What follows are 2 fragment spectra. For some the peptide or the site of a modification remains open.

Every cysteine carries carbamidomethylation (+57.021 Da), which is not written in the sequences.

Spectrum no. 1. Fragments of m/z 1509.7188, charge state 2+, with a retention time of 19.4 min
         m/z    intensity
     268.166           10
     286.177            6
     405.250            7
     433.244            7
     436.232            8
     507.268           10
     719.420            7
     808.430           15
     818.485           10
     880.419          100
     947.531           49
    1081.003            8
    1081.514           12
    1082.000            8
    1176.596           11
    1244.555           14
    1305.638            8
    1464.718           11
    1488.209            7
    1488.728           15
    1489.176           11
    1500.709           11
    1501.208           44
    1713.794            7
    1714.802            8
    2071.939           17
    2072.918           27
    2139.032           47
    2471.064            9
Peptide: ITAFVPNDGCLNFIEENDEVLVAGFGR and a sodium ion in place of a proton (+21.982 Da), position not fixed by the fragments
Confidence: 0.40
Ions assigned: {"b3-H2O": 268.166, "b3": 286.177, "a4": 405.250, "b4": 433.244, "y4": 436.232, "y5": 507.268, "y7": 719.420, "y8": 818.485, "b8": 880.419, "y9": 947.531, "y11": 1176.596, "y12": 1305.638, "precursor-H2O^2+": 1500.709, "precursor-NH3^2+": 1501.208, "b15": 1713.794, "b15 isotope": 1714.802, "y19": 2139.032}

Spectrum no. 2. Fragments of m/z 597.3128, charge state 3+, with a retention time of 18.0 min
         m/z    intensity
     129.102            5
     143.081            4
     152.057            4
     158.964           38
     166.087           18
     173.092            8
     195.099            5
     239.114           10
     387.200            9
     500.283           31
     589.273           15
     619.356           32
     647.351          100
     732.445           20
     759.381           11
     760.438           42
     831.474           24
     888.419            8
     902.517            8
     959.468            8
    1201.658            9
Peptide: RTELFIAAEGIHTGQF
Confidence: 0.99
Modifications: none | Formula: C81H124N22O24 | Calculated monoisotopic mass: 1788.9159 Da | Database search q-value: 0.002 | Peptide ends: one end was not made by the enzyme | Residues the ladder does not order: R1-E3, G10-I11, H12-Q15
Ions assigned: {"internal AA": 143.081, "y1": 166.087, "internal HT": 239.114, "b3": 387.200, "b4": 500.283, "y5": 589.273, "a5": 619.356, "b5": 647.351, "a6": 732.445, "y7": 759.381, "b6": 760.438, "b7": 831.474, "y8": 888.419, "b8": 902.517, "y9": 959.468, "b11": 1201.658}

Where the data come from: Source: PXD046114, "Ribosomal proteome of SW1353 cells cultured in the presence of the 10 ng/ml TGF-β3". The biological source of the sample is Homo sapiens. Cycloheximide-stalled cytoplasmic extracts; ribosomes pelleted through sucrose cushion; RapiGest, DTT/iodoacetamide, trypsin/Lys-C digestion; 500 ng on nano-LC (30 min gradient) with Q Exactive HF, data-dependent label-free quantification. Proteins were proteolysed with trypsin. MS instrument: Q Exactive HF.